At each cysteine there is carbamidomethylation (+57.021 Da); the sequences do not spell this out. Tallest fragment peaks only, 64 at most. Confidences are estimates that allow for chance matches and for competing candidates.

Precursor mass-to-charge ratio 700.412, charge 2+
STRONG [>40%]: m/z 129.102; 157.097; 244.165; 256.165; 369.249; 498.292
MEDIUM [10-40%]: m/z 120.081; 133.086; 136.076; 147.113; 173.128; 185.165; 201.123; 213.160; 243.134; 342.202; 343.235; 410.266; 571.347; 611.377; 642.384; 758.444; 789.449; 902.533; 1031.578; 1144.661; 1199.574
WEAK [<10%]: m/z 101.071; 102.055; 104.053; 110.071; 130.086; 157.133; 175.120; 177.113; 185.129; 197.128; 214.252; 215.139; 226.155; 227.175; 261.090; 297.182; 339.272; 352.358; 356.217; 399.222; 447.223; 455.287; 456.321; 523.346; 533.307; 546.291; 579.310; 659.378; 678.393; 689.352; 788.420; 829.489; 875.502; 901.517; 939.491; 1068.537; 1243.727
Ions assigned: 147.113 is y1 | 244.165 is y2 | 343.235 is y3 | 456.321 is y4 | 571.347 is y5 | 642.384 is y6 | 789.449 is y7 | 902.533 is y8 | 1031.578 is y9 | 1144.661 is y10 | 1243.727 is y11 | 157.097 is b1 | 256.165 is b2 | 369.249 is b3 | 498.292 is b4 | 611.377 is b5 | 758.444 is b6 | 829.489 is b7 | 130.086 is y1-NH3 | 226.155 is y2-H2O | 129.102 is a1 | 185.165 is int VL-CO | 197.128 is int VP | 213.160 is int VL | 215.139 is int LE-CO | 243.134 is int LE | 342.202 is int VLE | 356.217 is int LEL | 399.222 is int ADIV | 447.223 is int LFAD | 455.287 is int VLEL | 102.055 is imm E | 120.081 is imm F
Likeliest peptide: [Carbamyl]-IVLELFADIVPK
Confidence: very strong, 99%
Modified residues: carbamylation on the N-terminus
Formula: C67H110N14O18
Matched intensity: 77%
Backbone bonds with an ion: 11 of 11
Taxon: Homo sapiens
Order not fixed by the main ion series: none

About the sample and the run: In terms of species, the sample is from Homo sapiens. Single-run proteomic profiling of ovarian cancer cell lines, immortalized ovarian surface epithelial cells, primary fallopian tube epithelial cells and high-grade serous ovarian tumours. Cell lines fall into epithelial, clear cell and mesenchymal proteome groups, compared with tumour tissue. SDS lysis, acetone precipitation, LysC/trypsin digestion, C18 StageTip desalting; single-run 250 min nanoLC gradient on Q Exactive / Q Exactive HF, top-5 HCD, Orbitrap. Recorded for this sample: material: cell line; strain: 59M. The peptides come from proteins digested with trypsin. Fragmentation was carried out by HCD.